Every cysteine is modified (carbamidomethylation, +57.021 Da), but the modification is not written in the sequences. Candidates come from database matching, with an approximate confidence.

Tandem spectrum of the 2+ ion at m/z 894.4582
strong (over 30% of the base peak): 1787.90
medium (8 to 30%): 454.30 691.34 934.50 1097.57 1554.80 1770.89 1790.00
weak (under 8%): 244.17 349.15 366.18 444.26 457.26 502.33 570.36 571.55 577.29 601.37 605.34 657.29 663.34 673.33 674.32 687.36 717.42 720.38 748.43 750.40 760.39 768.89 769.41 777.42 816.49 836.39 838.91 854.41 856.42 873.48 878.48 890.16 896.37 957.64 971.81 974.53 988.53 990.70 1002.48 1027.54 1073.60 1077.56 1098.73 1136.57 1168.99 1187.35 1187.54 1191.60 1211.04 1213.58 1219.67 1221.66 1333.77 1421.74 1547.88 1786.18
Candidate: SFNQK(+86.04)YGEFFPLPK (90%)
Modifications: hydroxyisobutyrylation on K5; Chemical formula: C87H122N18O23; Calculated mass: 1786.8930 Da; Mass error: +4.9 ppm; Protein match: Tryptophan--tRNA ligase, mitochondrial (Wars2, Q9CYK1); Position in protein: 195-208; Measured neutral mass: 1786.902 Da; Residues whose order the peaks leave open: S1-N3, Q4-K5, G7-F9, P11-L12, P13-K14
Annotation: {"y2": 244.17, "b3": 349.15, "y4": 454.30, "y5": 601.37, "b5-H2O": 673.33, "b5-NH3": 674.32, "b5": 691.34, "y11²⁺": 720.38, "y12-NH3²⁺": 768.89, "b6-H2O": 836.39, "b6": 854.41, "y8": 934.50, "y9": 1097.57, "b9": 1187.54, "p": 1787.90}

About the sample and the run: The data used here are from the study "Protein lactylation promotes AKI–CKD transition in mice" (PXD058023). Source species: Mus musculus. The sample: material: kidney. Proteins were subjected to digestion with trypsin. The instrument in this experiment was timsTOF Pro. These are deconvoluted peaks, so an ion of higher charge, the precursor included, can appear at its 1+ m/z.